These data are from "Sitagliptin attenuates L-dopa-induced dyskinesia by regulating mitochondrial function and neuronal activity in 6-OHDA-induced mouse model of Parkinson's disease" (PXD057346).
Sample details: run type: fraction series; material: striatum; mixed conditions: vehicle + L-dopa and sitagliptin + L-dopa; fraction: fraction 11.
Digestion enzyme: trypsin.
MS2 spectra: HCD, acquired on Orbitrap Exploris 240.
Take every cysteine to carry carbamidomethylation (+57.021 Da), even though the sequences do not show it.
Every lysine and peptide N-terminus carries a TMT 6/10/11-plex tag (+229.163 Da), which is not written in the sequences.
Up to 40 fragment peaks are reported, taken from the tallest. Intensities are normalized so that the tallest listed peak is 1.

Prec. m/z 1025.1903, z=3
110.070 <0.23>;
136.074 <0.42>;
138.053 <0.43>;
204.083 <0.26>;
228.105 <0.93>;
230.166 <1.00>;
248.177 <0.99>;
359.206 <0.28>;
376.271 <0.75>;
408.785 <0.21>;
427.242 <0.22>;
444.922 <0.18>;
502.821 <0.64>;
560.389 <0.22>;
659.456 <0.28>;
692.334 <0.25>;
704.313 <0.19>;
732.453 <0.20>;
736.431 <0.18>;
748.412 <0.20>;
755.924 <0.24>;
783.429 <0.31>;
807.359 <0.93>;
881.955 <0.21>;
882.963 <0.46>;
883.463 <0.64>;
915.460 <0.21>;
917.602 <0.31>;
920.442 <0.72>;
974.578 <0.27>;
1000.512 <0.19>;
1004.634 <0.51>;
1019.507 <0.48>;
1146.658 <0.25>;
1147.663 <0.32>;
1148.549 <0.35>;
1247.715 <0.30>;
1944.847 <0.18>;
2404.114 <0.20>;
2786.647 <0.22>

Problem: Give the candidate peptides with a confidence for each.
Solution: EFGEDLVEQNSSYVQDSPSKK
Confidence: confident

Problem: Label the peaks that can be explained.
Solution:
  136.074 immonium Y
  230.166 intact tag
  359.206 b1
  376.271 y1
  502.821 y5^2
  692.334 b4
  807.359 b5
  917.602 y4
  920.442 b6
  1004.634 y5
  1019.507 b7
  1148.549 b8
  1247.715 y7

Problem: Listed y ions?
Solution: y1, y4, y5 and y7.

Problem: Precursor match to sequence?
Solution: By calculation the m/z is 1025.2026, which means an error of -12.0 ppm.